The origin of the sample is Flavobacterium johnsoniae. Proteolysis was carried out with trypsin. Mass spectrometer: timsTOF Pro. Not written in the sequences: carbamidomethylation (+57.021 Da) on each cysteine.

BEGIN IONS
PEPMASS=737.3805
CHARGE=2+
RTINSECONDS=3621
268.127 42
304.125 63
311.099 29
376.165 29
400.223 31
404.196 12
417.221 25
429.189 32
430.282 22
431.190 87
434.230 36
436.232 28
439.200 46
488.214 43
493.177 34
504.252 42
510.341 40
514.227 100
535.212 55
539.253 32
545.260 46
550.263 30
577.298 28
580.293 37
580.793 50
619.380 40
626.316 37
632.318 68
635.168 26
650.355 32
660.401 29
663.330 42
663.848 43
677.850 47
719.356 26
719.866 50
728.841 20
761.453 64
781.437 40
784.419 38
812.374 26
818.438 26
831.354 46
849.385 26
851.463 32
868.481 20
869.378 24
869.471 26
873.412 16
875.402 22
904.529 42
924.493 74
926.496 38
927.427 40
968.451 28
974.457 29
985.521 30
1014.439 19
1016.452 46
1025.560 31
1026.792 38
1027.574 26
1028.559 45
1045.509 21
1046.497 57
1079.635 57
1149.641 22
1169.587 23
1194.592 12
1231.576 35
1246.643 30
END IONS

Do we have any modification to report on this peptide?
No, none.

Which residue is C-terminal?
It is lysine (K).

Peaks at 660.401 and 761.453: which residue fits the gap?
The distance between the peaks is 101.052, which fits the residue mass of threonine (T), 101.048.

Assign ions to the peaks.
434.23 is y4; 660.40 is y6; 761.45 is y7; 1025.56 is y9; 550.26 is b5; 1169.59 is b10

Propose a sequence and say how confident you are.
EVGYTYTILETGK
Assignment confidence: 99%

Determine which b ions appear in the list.
b5 and b10.

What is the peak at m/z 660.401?
The ion y6 gives the peak at m/z 660.401; it corresponds to the last 6 residues (ILETGK), charge 1+.

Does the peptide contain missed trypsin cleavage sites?
Zero.